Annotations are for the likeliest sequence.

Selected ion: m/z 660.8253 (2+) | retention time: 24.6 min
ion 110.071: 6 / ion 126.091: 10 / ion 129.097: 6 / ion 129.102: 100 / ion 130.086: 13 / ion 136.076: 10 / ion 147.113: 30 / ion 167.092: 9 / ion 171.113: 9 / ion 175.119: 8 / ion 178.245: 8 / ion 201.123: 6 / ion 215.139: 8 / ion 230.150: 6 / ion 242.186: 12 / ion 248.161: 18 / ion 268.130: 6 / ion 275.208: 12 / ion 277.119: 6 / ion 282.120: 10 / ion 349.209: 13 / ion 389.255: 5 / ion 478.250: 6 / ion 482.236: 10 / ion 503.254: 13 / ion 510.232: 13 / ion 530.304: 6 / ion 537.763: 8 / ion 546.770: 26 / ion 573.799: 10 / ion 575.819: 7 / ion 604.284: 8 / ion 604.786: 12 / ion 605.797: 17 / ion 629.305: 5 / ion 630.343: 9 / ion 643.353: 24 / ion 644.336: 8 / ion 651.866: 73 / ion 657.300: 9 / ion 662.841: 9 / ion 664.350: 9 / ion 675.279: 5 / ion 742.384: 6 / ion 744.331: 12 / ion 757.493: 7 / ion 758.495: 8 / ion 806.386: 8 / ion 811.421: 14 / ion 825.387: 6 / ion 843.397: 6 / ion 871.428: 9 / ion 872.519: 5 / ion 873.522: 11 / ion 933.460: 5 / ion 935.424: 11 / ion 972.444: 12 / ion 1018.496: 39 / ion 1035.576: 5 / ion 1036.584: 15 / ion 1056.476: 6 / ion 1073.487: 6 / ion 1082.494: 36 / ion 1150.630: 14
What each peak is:
  147.113 y1 +K
  248.161 y2 +T
  349.209 y3 +T
  478.250 y4 +E
  664.350 y6 +SV
  811.421 y7 +F
  503.254 y8++ +H(cam)
  546.770 y9++ +S
  604.284 y10++ +D
  510.232 b4
  657.300 b5 +F
  744.331 b6 +S
  843.397 b7 +V
  972.444 b8 +E
  1073.487 b9 +T
  129.102 y1-H2O
  130.086 y1-NH3
  230.150 y2-H2O
  537.763 y9-H2O++
  825.387 b7-H2O
  201.123 a2
  482.236 a4
  629.305 a5
  110.071 immonium H
  604.786 y10++ 13C
Rank 1: IDSH(cam)FSVETTK
How sure: probable
Could also be: none
Modified residues: carbamidomethylation on H4; Elemental formula: C57H89N15O21; Matched intensity: 44%; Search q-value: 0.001; Measured neutral mass: 1319.636 Da; Residues the ladder does not order: none

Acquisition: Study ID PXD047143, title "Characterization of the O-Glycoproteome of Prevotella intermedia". The sample comes from Prevotella intermedia ATCC 25611 = DSM 20706. Experimental condition: strain: ATCC 25611. Enzyme: trypsin. MS/MS acquired on Orbitrap Fusion Lumos.